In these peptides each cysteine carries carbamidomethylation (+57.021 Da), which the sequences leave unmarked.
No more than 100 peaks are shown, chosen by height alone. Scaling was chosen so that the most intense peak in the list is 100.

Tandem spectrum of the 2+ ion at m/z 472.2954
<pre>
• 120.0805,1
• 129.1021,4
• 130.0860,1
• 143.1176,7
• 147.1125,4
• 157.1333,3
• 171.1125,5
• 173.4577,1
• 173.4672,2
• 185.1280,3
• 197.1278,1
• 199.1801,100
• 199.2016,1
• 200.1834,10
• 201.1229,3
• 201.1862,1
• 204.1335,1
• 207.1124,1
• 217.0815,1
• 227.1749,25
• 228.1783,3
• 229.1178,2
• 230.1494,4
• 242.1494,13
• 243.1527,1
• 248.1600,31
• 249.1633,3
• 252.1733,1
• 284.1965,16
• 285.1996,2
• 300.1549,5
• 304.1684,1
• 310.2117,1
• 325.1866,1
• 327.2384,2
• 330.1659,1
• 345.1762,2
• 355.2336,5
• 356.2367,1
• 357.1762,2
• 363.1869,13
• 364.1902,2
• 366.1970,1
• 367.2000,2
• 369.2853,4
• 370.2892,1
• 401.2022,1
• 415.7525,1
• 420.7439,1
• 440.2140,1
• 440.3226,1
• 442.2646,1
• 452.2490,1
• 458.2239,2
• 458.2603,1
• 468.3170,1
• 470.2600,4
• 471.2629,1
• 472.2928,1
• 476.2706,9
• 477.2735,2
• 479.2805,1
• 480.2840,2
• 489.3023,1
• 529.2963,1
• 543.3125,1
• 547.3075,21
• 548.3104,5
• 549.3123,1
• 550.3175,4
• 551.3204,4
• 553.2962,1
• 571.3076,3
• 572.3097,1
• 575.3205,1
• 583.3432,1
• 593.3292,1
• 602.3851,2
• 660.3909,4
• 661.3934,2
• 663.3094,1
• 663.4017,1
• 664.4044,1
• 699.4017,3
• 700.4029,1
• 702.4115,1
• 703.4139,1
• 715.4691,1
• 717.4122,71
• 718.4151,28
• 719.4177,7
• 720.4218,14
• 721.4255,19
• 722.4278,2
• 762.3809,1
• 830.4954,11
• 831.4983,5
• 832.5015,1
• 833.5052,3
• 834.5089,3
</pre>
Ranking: {"LLGIALDTK": "99%"}
Mods: none
Elemental formula: C43H78N10O13
Monoisotopic mass: 942.5750 Da
Intensity explained: 82%
Bonds covered: 8 of 8
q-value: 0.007
Peaks accounted for: 199.1801 (a2) | 717.4122 (y7) | 248.1600 (y2) | 718.4151 (y7 isotope) | 227.1749 (b2) | 547.3075 (y5) | 284.1965 (b3) | 242.1494 (int. GIA) | 363.1869 (y3) | 830.4954 (y8) | 200.1834 (a2 isotope) | 476.2706 (y4) | 719.4177 (y7 2nd isotope) | 143.1176 (int. LG-CO) | 548.3104 (y5 isotope) | 831.4983 (y8 isotope) | 355.2336 (int. LGIA) | 171.1125 (int. LG) | 300.1549 (int. ALD) | 129.1021 (y1-H2O) | 660.3909 (y6) | 147.1125 (y1) | 230.1494 (y2-H2O) | 249.1633 (y2 isotope) | 201.1229 (int. LD-CO) | 157.1333 (int. IA-CO) | 699.4017 (y7-H2O) | 185.1280 (int. IA) | 228.1783 (b2 isotope) | 477.2735 (y4 isotope) | 661.3934 (y6 isotope) | 364.1902 (y3 isotope) | 285.1996 (b3 isotope) | 345.1762 (y3-H2O) | 229.1178 (int. LD) | 549.3123 (y5 2nd isotope) | 529.2963 (y5-H2O) | 832.5015 (y8 2nd isotope) | 401.2022 (int. ALDT) | 458.2603 (y4-H2O) | 130.0860 (y1-NH3) | 440.3226 (a5) | 243.1527 (int. GIA isotope) | 356.2367 (int. LGIA isotope) | 700.4029 (y7-H2O isotope) | 330.1659 (int. LDT) | 217.0815 (int. DT) | 468.3170 (b5) | 415.7525 (y8²⁺) | 472.2928 (prec²⁺) | 201.1862 (a2 2nd isotope)

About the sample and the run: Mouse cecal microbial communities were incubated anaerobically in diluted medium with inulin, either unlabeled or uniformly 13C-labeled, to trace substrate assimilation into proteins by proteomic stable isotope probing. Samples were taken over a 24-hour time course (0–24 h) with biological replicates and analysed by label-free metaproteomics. The protein sample was treated with trypsin for digestion. Precursors were fragmented using HCD; instrument: Orbitrap Fusion.